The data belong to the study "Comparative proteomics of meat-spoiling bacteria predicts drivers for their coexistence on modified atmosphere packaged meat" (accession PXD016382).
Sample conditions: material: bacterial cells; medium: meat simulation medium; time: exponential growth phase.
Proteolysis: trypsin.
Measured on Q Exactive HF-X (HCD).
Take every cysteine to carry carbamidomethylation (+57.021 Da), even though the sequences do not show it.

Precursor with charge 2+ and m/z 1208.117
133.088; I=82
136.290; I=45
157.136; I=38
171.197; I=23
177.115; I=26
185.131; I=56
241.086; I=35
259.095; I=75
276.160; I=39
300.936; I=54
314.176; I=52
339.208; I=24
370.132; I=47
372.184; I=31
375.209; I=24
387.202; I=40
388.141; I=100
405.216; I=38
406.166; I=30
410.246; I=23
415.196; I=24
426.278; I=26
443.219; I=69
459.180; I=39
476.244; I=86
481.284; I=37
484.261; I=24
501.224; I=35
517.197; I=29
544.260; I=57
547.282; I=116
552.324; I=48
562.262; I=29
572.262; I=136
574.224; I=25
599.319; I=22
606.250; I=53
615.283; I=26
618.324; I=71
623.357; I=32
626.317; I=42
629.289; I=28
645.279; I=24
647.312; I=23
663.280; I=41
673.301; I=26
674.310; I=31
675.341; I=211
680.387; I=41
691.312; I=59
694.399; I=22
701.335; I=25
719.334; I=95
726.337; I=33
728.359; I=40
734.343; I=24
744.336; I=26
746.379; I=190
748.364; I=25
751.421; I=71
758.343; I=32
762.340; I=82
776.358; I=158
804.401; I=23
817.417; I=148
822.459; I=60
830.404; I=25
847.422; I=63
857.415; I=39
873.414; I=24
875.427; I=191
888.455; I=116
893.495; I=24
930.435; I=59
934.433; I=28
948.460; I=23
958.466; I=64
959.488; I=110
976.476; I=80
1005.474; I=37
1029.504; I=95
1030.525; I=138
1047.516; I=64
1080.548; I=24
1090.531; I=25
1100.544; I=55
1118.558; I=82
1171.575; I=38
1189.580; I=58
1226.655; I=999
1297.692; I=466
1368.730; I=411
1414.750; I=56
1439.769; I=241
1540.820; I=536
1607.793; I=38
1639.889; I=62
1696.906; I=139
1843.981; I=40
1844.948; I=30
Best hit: AIEEEFGVTAAAPVAAAAAGAAAEEK (prob. 0.90)
Modifications: none
Matched intensity: 76%
Bond coverage: 21 of 25
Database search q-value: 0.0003
Measured neutral mass: 2414.219 Da
Assigned peaks:
- 1226.655: y14
- 1540.820: y18
- 1297.692: y15
- 1368.730: y16
- 1439.769: y17
- 675.341: y7
- 875.427: b8
- 746.379: y8
- 776.358: b7
- 817.417: y9
- 1696.906: y20
- 1030.525: y12
- 572.262: b5
- 888.455: y10
- 547.282: y5
- 959.488: y11
- 388.141: int(EEE)
- 1029.504: b10-H2O
- 719.334: b6
- 476.244: y4
- 1118.558: b11
- 976.476: b9
- 259.095: int(EE)
- 618.324: y6
- 443.219: b4
- 1047.516: b10
- 958.466: b9-H2O
- 1639.889: y19
- 1189.580: b12
- 185.131: b2
- 1100.544: b11-H2O
- 314.176: b3
- 370.132: int(EEE-H2O)
- 1843.981: y21
- 276.160: y2
- 857.415: b8-H2O
- 405.216: int(FGVT)
- 1171.575: b12-H2O
- 157.136: a2
- 481.284: int(PVAAAA)
- 241.086: int(EE-H2O)
- 501.224: int(IEEE)
- 758.343: b7-H2O
- 372.184: int(IEE)
- 406.166: int(EEF)
- 748.364: a7
- 339.208: int(AAPV)
- 410.246: int(PVAAA)